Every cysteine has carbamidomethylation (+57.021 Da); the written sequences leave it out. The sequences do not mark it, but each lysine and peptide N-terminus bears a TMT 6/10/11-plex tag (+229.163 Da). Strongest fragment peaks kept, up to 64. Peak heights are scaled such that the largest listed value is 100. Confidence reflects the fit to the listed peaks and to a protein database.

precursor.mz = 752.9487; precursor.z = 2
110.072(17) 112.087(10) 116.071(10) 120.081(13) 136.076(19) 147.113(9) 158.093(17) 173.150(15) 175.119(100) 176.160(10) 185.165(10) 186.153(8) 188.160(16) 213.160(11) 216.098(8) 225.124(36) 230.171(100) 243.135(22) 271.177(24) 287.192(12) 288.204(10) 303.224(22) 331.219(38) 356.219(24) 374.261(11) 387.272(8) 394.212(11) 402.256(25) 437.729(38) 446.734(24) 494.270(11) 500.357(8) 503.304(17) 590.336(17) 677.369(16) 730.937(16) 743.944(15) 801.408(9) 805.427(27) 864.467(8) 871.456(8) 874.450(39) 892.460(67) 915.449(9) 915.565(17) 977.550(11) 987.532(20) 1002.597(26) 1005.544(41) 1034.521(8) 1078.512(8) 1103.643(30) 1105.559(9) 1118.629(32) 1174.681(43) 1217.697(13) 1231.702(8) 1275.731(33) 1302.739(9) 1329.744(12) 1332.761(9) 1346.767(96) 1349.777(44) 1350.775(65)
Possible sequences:
1. TATSSQSLLVIR (99%)
Modifications: only the fixed ones; Molecular formula: C62[13C]4H118N17[15N]O21; Calculated monoisotopic mass: 1503.8823 Da; Error: +0.3 ppm; Matched intensity: 57%; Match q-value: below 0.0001; Neutral mass: 1503.883 Da; Residues whose order the peaks leave open: none
Fragment annotation: [(112.09, "imm(R-NH3)"), (158.09, "y1-NH3"), (175.12, "y1"), (185.17, "internal-LV-CO"), (213.16, "internal-LV"), (216.10, "internal-SQ"), (230.17, "cleaved tag"), (271.18, "y2-NH3"), (288.20, "y2"), (303.22, "a1"), (331.22, "b1"), (374.26, "a2"), (387.27, "y3"), (402.26, "b2"), (500.36, "y4"), (503.30, "b3"), (590.34, "b4"), (677.37, "b5"), (743.94, "prec-H2O++"), (805.43, "b6"), (864.47, "a7"), (874.45, "b7-H2O"), (892.46, "b7"), (915.57, "y8"), (977.55, "a8"), (987.53, "b8-H2O"), (1002.60, "y9"), (1005.54, "b8"), (1103.64, "y10"), (1118.63, "b9"), (1174.68, "y11"), (1217.70, "b10")]

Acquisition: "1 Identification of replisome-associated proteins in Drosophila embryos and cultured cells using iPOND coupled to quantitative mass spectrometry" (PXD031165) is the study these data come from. The sample comes from Drosophila melanogaster. Proteins were proteolysed with trypsin. These are HCD spectra.